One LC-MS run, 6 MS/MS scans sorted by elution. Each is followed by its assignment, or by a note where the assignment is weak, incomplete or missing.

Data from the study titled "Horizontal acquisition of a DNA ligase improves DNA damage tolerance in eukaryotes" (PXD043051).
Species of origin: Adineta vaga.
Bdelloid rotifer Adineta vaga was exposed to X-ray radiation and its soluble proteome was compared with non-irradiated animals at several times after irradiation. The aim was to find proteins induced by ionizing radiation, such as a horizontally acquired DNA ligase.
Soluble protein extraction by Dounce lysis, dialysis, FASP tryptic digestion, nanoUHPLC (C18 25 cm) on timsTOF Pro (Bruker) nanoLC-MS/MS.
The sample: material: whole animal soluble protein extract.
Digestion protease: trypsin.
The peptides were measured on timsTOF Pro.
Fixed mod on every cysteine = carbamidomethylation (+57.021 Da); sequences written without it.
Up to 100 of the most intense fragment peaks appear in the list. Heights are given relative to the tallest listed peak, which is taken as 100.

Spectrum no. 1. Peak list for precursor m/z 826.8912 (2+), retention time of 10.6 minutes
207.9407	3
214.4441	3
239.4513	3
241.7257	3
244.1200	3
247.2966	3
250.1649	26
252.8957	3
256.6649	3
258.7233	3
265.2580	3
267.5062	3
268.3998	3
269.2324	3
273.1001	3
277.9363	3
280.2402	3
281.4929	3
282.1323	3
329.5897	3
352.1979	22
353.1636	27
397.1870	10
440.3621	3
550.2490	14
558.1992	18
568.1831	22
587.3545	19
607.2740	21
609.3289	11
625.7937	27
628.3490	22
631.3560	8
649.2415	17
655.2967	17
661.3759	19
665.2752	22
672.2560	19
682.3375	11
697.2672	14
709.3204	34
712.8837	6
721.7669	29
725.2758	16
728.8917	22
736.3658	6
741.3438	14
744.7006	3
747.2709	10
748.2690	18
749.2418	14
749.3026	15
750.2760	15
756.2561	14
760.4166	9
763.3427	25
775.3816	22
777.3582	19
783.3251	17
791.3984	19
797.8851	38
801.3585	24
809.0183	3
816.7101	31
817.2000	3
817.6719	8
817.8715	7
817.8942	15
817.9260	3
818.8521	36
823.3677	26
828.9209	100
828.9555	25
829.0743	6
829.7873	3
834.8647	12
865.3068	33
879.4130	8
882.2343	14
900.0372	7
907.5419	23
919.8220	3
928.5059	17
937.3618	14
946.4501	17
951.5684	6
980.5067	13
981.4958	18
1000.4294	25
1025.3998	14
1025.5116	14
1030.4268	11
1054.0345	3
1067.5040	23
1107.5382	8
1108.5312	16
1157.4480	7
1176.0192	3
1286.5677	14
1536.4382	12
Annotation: none made
Leading candidate: none found

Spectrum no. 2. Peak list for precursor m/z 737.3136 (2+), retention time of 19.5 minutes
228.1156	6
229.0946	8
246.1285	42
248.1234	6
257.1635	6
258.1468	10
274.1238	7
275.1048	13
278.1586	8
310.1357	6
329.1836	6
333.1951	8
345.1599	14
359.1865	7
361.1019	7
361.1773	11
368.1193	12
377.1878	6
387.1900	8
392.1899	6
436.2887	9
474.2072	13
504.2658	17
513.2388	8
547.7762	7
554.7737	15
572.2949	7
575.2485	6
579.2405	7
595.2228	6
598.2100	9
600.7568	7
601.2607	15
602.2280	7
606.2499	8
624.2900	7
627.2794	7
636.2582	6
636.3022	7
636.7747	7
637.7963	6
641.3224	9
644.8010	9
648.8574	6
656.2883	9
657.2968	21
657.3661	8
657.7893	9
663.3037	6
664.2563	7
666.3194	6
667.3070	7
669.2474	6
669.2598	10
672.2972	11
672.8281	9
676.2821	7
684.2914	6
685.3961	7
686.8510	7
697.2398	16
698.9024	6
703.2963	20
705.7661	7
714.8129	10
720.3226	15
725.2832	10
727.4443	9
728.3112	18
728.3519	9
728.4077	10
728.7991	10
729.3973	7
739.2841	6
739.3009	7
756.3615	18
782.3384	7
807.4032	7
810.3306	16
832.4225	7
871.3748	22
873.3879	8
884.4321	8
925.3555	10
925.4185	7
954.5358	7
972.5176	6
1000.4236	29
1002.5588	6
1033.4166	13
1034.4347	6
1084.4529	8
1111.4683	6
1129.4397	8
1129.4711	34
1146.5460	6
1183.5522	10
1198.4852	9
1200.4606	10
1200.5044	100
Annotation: 246.1285 (a3), 274.1238 (b3), 345.1599 (b4), 474.2072 (b5), 575.2485 (b6), 600.7568 (y9²⁺), 664.2563 (b11²⁺), 728.3112 (prec-H2O²⁺), 728.7991 (prec-NH3²⁺), 1000.4236 (y7), 1111.4683 (y8-H2O), 1129.4711 (y8), 1200.5044 (y9)
Leading candidate: MAAAETEYYCHK
Probability correct: 50%
Lower-ranked matches: another sequence or form (prob. 50%)

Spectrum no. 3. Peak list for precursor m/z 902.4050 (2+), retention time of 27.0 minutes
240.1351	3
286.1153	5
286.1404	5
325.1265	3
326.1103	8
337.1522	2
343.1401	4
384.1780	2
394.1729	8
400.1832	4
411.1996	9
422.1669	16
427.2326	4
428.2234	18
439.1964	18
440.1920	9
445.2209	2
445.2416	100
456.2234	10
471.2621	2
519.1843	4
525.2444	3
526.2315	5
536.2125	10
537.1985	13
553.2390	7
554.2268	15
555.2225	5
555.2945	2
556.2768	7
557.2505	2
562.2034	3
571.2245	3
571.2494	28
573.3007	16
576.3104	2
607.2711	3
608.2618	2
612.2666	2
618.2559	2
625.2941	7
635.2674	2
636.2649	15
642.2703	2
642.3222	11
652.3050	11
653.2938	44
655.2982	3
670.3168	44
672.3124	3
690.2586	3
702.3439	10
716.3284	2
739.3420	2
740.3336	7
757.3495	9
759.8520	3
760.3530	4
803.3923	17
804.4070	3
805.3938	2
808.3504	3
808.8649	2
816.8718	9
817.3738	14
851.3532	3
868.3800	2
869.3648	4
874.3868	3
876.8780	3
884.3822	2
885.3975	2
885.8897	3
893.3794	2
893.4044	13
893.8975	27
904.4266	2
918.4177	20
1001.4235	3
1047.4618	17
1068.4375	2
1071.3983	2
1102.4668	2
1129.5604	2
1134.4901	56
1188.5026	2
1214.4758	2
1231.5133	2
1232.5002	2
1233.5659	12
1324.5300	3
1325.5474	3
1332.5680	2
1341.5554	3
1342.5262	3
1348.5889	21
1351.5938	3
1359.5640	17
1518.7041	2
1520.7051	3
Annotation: none made
Leading candidate: unknown

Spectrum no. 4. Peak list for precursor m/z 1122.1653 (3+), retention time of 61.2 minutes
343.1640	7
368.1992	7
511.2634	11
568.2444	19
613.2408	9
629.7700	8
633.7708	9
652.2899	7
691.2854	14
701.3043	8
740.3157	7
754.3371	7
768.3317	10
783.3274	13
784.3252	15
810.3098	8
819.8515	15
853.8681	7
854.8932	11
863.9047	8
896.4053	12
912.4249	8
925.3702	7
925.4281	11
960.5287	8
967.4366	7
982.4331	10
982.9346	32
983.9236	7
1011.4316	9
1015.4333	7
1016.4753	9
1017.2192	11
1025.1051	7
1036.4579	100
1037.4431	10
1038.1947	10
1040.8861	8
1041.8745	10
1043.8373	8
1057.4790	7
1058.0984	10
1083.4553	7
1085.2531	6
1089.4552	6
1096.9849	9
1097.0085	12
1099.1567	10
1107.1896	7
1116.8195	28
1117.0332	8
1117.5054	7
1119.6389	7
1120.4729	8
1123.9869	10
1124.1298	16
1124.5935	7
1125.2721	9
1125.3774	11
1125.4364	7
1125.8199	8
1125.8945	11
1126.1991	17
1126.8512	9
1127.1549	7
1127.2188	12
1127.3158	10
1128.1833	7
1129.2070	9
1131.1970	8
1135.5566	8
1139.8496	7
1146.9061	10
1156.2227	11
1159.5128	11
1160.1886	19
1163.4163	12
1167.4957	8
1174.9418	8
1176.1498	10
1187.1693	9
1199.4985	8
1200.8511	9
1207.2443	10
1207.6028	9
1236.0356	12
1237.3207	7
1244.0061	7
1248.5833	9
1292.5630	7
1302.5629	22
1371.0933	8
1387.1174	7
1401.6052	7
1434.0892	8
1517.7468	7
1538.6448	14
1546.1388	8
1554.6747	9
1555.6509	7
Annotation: none made
Leading candidate: no confident match

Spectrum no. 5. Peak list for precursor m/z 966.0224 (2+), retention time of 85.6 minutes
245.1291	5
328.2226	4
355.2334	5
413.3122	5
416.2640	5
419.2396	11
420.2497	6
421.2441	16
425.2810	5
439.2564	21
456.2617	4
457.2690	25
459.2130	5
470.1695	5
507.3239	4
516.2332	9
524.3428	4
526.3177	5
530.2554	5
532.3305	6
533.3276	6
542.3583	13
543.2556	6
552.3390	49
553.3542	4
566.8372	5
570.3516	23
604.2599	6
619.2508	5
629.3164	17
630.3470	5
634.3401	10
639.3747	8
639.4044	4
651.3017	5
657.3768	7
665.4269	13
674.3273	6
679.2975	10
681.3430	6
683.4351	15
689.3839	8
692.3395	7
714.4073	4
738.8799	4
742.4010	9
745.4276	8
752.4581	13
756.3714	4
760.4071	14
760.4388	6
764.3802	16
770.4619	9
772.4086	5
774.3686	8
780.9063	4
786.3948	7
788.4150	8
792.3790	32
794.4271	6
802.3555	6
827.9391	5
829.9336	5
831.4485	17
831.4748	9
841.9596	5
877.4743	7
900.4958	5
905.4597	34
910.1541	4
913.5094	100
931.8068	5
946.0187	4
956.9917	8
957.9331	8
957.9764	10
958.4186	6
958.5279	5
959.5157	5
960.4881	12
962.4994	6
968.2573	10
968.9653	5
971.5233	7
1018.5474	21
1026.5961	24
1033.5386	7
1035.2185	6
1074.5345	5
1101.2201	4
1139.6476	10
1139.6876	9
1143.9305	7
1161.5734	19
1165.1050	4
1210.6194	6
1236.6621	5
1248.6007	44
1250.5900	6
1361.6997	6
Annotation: 459.2130 (internal LTDE), 570.3516 (y10²⁺), 604.2599 (b5-H2O), 651.3017 (a6), 679.2975 (b6), 745.4276 (y6), 764.3802 (a7), 774.3686 (b7-H2O), 792.3790 (b7), 827.9391 (y15²⁺), 877.4743 (a8), 905.4597 (b8), 913.5094 (y8), 1018.5474 (b9), 1026.5961 (y9), 1139.6876 (y10)
Leading candidate: YLTDEGLIIPAINTELR
Probability correct: 55%
Lower-ranked matches: another sequence or form (prob. 45%)

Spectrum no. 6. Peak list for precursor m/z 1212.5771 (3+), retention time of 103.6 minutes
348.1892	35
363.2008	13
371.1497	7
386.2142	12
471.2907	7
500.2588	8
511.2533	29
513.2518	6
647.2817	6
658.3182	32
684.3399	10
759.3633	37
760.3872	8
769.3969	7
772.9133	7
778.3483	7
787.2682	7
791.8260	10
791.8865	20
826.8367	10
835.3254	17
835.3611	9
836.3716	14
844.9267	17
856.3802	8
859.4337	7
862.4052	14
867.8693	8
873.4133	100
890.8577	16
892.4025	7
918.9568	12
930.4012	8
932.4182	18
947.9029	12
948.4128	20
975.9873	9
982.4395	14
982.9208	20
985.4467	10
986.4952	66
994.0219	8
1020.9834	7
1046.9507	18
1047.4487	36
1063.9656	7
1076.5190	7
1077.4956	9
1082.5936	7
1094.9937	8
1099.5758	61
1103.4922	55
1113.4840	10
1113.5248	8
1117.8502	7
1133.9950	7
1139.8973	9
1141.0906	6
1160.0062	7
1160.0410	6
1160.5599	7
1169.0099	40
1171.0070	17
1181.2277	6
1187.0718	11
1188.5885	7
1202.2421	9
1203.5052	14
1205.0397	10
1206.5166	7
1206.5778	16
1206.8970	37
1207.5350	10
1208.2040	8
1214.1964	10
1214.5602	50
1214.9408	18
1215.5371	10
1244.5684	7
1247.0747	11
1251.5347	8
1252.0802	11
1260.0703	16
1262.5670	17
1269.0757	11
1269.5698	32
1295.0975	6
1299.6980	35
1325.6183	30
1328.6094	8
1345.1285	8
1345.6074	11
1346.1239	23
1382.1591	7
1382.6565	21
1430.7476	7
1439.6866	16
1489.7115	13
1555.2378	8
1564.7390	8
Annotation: 348.1892 (y3), 511.2533 (y4), 658.3182 (y5), 759.3633 (y6), 856.3802 (y7-NH3), 873.4133 (y7), 890.8577 (b16²⁺), 982.9208 (b18²⁺), 986.4952 (y8), 1046.9507 (b19²⁺), 1047.4487 (b19²⁺ M+1), 1094.9937 (b20-NH3²⁺), 1099.5758 (y9), 1103.4922 (b20²⁺), 1160.0062 (b21-H2O²⁺), 1169.0099 (b21²⁺), 1206.5778 (prec-H2O³⁺), 1206.8970 (prec-NH3³⁺), 1260.0703 (b23-H2O²⁺), 1269.0757 (b23²⁺), 1269.5698 (b23²⁺ M+1), 1299.6980 (y11), 1325.6183 (b24²⁺), 1382.1591 (b25²⁺), 1382.6565 (b25²⁺ M+1), 1430.7476 (y12), 1489.7115 (b27²⁺)
Leading candidate: MEHGSEDAETFAFQAEIAQLMSLIINTFYSNK
Probability correct: 50%
Lower-ranked matches: MDHAAEDSETFAFQAEIAQLMSLIINTFYSNK (prob. 40%)
The fragments do not clearly separate these candidates.